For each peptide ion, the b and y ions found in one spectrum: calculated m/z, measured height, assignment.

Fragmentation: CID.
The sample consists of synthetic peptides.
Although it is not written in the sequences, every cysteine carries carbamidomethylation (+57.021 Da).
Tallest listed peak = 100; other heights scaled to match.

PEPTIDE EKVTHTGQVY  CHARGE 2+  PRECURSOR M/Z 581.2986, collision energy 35
• 182.081/9 (y1)
• 258.145/3 (b2)
• 281.150/17 (y2)
• 348.687/2 (b6²⁺)
• 357.213/11 (b3)
• 403.196/3 (y7²⁺)
• 409.208/3 (y3)
• 441.227/14 (b8²⁺)
• 458.261/12 (b4)
• 466.230/5 (y4)
• 490.762/100 (b9²⁺)
• 516.777/18 (y9²⁺)
• 567.277/14 (y5)
• 595.320/15 (b5)
• 696.367/9 (b6)
• 704.336/20 (y6)
• 753.389/3 (b7)
• 805.384/20 (y7)
• 881.448/21 (b8)
• 904.452/29 (y8)
• 980.516/11 (b9)

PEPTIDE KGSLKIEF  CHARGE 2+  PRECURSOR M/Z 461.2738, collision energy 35
• 166.086/42 (y1)
• 186.124/3 (b2)
• 295.129/12 (y2)
• 314.213/6 (b6²⁺)
• 368.716/9 (y6²⁺)
• 378.734/52 (b7²⁺)
• 386.240/18 (b4)
• 408.213/12 (y3)
• 514.335/21 (b5)
• 536.308/12 (y4)
• 627.419/30 (b6)
• 649.392/6 (y5)
• 736.424/12 (y6)
• 756.461/39 (b7)
• 793.445/100 (y7)

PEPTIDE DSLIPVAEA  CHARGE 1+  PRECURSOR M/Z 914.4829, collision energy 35
• 316.150/1 (b3)
• 429.234/5 (b4)
• 486.256/100 (y5)
• 599.340/5 (y6)
• 625.356/9 (b6)
• 696.393/23 (b7)
• 712.424/6 (y7)
• 825.435/43 (b8)

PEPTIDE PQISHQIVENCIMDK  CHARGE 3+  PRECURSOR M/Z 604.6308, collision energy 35
• 197.094/2 (y3²⁺)
• 226.119/21 (b2)
• 262.140/7 (y2)
• 282.150/7 (b5²⁺)
• 333.651/1 (y5²⁺)
• 339.203/7 (b3)
• 346.180/100 (b6²⁺)
• 390.673/3 (y6²⁺)
• 393.180/19 (y3)
• 402.722/79 (b7²⁺)
• 426.235/6 (b4)
• 452.256/30 (b8²⁺)
• 455.194/3 (y7²⁺)
• 504.728/15 (y8²⁺)
• 506.264/13 (y4)
• 516.777/21 (b9²⁺)
• 561.270/14 (y9²⁺)
• 563.294/32 (b5)
• 573.799/22 (b10²⁺)
• 625.299/12 (y10²⁺)
• 653.814/11 (b11²⁺)
• 666.295/14 (y5)
• 691.352/19 (b6)
• 693.829/5 (y11²⁺)
• 710.356/7 (b12²⁺)
• 737.345/16 (y12²⁺)
• 775.876/6 (b13²⁺)
• 780.338/37 (y6)
• 793.887/82 (y13²⁺)
• 804.436/19 (b7)
• 833.390/20 (b14²⁺)
• 857.916/16 (y14²⁺)
• 903.505/8 (b8)
• 909.380/63 (y7)
• 1008.449/69 (y8)
• 1032.547/3 (b9)
• 1121.533/19 (y9)

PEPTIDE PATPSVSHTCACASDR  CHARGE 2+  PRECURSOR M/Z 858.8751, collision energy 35
• 270.145/4 (b3)
• 367.198/2 (b4)
• 377.178/3 (y3)
• 448.215/3 (y4)
• 454.230/3 (b5)
• 539.214/3 (y9²⁺)
• 553.298/3 (b6)
• 582.730/3 (y10²⁺)
• 608.246/6 (y5)
• 632.264/6 (y11²⁺)
• 640.330/2 (b7)
• 670.790/3 (b13²⁺)
• 675.780/8 (y12²⁺)
• 679.283/12 (y6)
• 714.306/3 (b14²⁺)
• 724.306/100 (y13²⁺)
• 771.819/3 (b15²⁺)
• 774.830/61 (y14²⁺)
• 777.389/8 (b8)
• 810.349/10 (y15²⁺)
• 839.313/16 (y7)
• 878.437/3 (b9)
• 940.361/28 (y8)
• 1038.467/2 (b10)
• 1077.420/24 (y9)
• 1109.504/3 (b11)
• 1164.452/55 (y10)
• 1263.521/8 (y11)
• 1269.535/1 (b12)
• 1340.572/3 (b13)
• 1350.552/4 (y12)
• 1447.605/22 (y13)
• 1542.631/9 (b15)
• 1548.653/2 (y14)

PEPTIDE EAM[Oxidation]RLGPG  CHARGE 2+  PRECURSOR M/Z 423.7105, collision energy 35
• 173.092/100 (y2)
• 201.087/14 (b2)
• 230.114/64 (y3)
• 323.671/4 (y6²⁺)
• 343.198/10 (y4)
• 348.122/2 (b3)
• 359.189/4 (y7²⁺)
• 386.195/6 (b7²⁺)
• 499.299/20 (y5)
• 504.223/2 (b4)
• 617.308/6 (b5)
• 646.334/28 (y6)
• 674.329/6 (b6)